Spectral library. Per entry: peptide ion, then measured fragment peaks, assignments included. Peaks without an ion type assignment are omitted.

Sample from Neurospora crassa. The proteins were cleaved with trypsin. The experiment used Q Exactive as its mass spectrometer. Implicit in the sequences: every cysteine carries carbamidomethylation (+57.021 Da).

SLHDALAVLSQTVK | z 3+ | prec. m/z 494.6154
<pre>
• mz 101.071 abund 16 imm. Q
• mz 110.072 abund 46 imm. H
• mz 129.103 abund 25 y1-H2O
• mz 130.086 abund 15 y1-NH3
• mz 147.113 abund 33 y1
• mz 173.128 abund 20 a2
• mz 201.124 abund 15 b2
• mz 216.098 abund 28 SQ internal
• mz 246.180 abund 12 y2
• mz 251.150 abund 10 LH internal
• mz 253.093 abund 28 HD internal
• mz 299.134 abund 27 SQT-H2O internal
• mz 317.145 abund 17 SQT internal
• mz 320.171 abund 10 b3-H2O
• mz 324.129 abund 12 HDA internal
• mz 338.179 abund 13 b3
• mz 347.229 abund 25 y3
• mz 437.212 abund 18 LHDA internal
• mz 453.208 abund 26 b4
• mz 458.259 abund 9 y4-NH3
• mz 475.287 abund 11 y4
• mz 496.251 abund 10 a5
• mz 506.234 abund 8 b5-H2O
• mz 524.246 abund 60 b5
• mz 562.319 abund 100 y5
• mz 619.315 abund 10 b6-H2O
• mz 637.330 abund 51 b6
• mz 675.404 abund 76 y6
• mz 680.372 abund 10 a7
• mz 690.360 abund 12 b7-H2O
• mz 708.367 abund 63 b7
• mz 774.472 abund 12 y7
• mz 807.440 abund 12 b8
</pre>
Estimated probability: 99%

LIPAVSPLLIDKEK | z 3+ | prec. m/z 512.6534
<pre>
• mz 129.102 abund 73 y1-H2O
• mz 130.086 abund 30 y1-NH3
• mz 147.113 abund 43 y1
• mz 199.181 abund 100 a2
• mz 227.176 abund 21 b2
• mz 258.145 abund 23 y2-H2O
• mz 268.166 abund 24 PAV internal
• mz 276.157 abund 12 y2
• mz 298.176 abund 13 SPL internal
• mz 324.226 abund 11 b3
• mz 355.198 abund 34 PAVS internal
• mz 404.250 abund 18 y3
• mz 452.249 abund 17 PAVSP internal
• mz 486.252 abund 10 IDKE internal
• mz 519.276 abund 33 y4
• mz 565.336 abund 17 PAVSPL internal
• mz 632.361 abund 38 y5
• mz 745.443 abund 31 y6
• mz 955.582 abund 25 y8
• mz 1042.612 abund 15 y9
</pre>
Estimated probability: 99%

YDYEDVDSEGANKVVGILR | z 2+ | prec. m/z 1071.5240
<pre>
• mz 136.076 abund 100 imm. Y
• mz 171.113 abund 6 GI internal
• mz 175.119 abund 39 y1
• mz 217.081 abund 5 SE internal
• mz 245.077 abund 4 ED internal
• mz 251.101 abund 21 a2
• mz 265.117 abund 7 YE-CO internal
• mz 271.176 abund 6 y2-NH3
• mz 279.097 abund 60 b2
• mz 288.201 abund 14 y2
• mz 293.113 abund 31 YE internal
• mz 390.127 abund 5 DYE-H2O internal
• mz 408.140 abund 52 DYE internal
• mz 442.159 abund 17 b3
• mz 458.309 abund 53 y4
• mz 523.165 abund 20 DYED internal
• mz 543.206 abund 4 a4
• mz 557.377 abund 41 y5
• mz 571.201 abund 5 b4
• mz 621.856 abund 4 y12²⁺
• mz 656.447 abund 29 y6
• mz 668.217 abund 5 b5-H2O
• mz 679.376 abund 4 y13²⁺
• mz 686.227 abund 19 b5
• mz 728.903 abund 16 y14²⁺
• mz 784.535 abund 13 y7
• mz 786.415 abund 13 y15²⁺
• mz 850.946 abund 5 y16²⁺
• mz 898.584 abund 20 y8
• mz 932.465 abund 13 y17²⁺
• mz 969.614 abund 11 y9
• mz 989.990 abund 5 y18²⁺
• mz 1026.642 abund 55 y10
• mz 1155.690 abund 21 y11
• mz 1242.717 abund 49 y12
• mz 1357.749 abund 47 y13
• mz 1456.796 abund 13 y14
• mz 1554.791 abund 5 y15-NH3
• mz 1571.823 abund 12 y15
</pre>
Estimated probability: 99%